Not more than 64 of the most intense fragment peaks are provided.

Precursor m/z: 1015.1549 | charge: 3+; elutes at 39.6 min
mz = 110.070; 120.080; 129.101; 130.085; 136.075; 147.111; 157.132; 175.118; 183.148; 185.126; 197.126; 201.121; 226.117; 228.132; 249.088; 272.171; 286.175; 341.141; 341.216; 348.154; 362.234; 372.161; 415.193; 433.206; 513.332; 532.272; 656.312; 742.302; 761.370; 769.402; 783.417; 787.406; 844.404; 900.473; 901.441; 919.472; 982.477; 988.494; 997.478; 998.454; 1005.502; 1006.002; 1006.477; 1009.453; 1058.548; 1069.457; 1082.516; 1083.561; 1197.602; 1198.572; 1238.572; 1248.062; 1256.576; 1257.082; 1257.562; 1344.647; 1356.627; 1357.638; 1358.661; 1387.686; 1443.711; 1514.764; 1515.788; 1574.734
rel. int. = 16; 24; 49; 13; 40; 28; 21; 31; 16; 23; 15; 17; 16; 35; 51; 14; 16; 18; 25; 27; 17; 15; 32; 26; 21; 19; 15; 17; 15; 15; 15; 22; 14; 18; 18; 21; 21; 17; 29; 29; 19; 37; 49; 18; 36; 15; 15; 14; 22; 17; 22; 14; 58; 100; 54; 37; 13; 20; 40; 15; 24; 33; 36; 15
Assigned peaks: imm. F at 120.080, y1-H2O at 129.101, y1-NH3 at 130.085, imm. Y at 136.075, y1 at 147.111, a2 at 157.132, b2 at 185.126, b3 at 286.175, internal PQD at 341.141, internal TM(+15.99)V at 348.154, y3 at 362.234, b4-H2O at 415.193, b4 at 433.206, b5 at 532.272, prec-NH3^3+ at 1009.453, y22-NH3^2+ at 1248.062, y22^2+ at 1256.576, y22^2+ iso1 at 1257.082, y11 at 1344.647, y12 at 1443.711, y13 at 1514.764
Peptide call: AITM(+15.99)VPQDSQADQQAVFDYC(+57.02)VANISKK
Confidence: 0.90
Could also be: nothing close
Error: +0.1 ppm; Intensity explained: 39%; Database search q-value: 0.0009; Measured neutral mass: 3042.443 Da

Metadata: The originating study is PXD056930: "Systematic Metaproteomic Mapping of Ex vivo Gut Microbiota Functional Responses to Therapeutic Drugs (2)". The sample: organism: human gut metagenome; material: feces (ex vivo cultured gut microbiota). Proteolysis was carried out with trypsin. Which instrument and fragmentation? Orbitrap Exploris 480 and HCD.